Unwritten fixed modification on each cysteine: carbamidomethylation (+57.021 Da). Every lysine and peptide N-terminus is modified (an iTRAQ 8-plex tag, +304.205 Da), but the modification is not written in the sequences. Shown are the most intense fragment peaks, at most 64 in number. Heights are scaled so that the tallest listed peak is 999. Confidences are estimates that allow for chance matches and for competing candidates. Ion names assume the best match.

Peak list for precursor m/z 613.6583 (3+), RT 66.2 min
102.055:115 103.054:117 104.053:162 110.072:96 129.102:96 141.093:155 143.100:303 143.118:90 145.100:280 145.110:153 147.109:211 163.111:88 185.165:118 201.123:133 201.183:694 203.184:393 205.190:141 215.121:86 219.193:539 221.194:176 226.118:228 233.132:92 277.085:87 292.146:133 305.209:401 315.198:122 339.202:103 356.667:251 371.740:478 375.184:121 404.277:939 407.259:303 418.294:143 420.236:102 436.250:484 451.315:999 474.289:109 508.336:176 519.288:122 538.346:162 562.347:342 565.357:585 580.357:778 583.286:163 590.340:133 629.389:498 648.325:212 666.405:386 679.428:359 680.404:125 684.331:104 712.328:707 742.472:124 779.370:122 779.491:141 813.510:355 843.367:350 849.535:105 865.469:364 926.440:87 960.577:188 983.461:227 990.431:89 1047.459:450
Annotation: 102.055 E immonium, 104.053 M immonium, 305.209 cleaved tag, 436.250 b1, 451.315 y1, 519.288 b2-CH4SO, 562.347 y2-H2O, 580.357 y2, 583.286 b2, 648.325 b3-CH4SO, 679.428 y3, 684.331 a3, 712.328 b3, 779.370 b4-CH4SO, 843.367 b4, 849.535 y5, 926.440 b5-CH4SO, 983.461 b6-CH4SO, 990.431 b5, 1047.459 b6
Putative peptide: MM[Oxidation]EMFGLVEK (very high, 98%)
Modified residues: oxidation on M2
Precursor mass error: -3.9 ppm
Share of listed intensity explained: 38%
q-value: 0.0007
Source protein: Collagen alpha-1(XIV) chain (COL14A1, Q05707)
Protein positions: 1232-1241
Precursor neutral mass: 1837.953 Da
Apparently also in the isolation window: VPQIAFVITGGK (3+, m/z 613.38): 508.336 y2, 565.357 y3, 629.389 b3, 666.405 y4, 742.472 b4, 779.491 y5, 813.510 b5, 960.577 b6

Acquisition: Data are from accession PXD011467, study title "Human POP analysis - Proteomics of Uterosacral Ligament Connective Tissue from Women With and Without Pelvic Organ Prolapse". The biological source of the sample is Homo sapiens. Conditions of this sample: material: uterosacral ligament connective tissue. Digest: trypsin. Data were collected on Q Exactive.